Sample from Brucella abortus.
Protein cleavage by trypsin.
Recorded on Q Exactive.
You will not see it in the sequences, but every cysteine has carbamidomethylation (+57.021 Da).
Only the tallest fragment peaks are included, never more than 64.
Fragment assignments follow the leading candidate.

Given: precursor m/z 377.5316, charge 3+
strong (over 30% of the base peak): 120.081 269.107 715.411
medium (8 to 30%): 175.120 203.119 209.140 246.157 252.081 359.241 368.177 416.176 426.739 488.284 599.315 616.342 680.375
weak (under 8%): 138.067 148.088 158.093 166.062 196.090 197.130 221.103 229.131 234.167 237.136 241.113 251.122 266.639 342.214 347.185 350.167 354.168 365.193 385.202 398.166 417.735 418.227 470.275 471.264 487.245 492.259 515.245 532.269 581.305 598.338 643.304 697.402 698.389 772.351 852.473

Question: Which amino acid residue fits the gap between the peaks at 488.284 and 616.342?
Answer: Gap: 128.058 | Match: glutamine (Q) | Residue mass: 128.059

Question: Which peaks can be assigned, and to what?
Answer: F immonium at 120.08, y1-NH3 at 158.09, y1 at 175.12, HV-CO internal at 209.14, y2-NH3 at 229.13, HV internal at 237.14, MH-CO internal at 241.11, y2 at 246.16, a2 at 251.12, MH internal at 269.11, y3-NH3 at 342.21, y3 at 359.24, HVQ internal at 365.19, MHV internal at 368.18, b3-H2O at 398.17, b3 at 416.18, y7-H2O^2 at 417.74, y7-NH3^2 at 418.23, y7^2 at 426.74, y4-H2O at 470.28, y4 at 488.28, y8^2 at 492.26, b4 at 515.25, y5-H2O at 598.34, y5-NH3 at 599.32, y5 at 616.34, b5 at 643.30, y6-H2O at 697.40, y6-NH3 at 698.39, y6 at 715.41, b6 at 772.35, y7 at 852.47

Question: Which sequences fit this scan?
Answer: FMHVQELAR (firm, 99%)

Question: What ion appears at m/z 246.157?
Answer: m/z 246.157 is due to y2, that is, the last 2 residues (AR), charge 1+.

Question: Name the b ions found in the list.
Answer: b3, b4, b5 and b6.

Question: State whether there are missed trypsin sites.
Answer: Count: 0.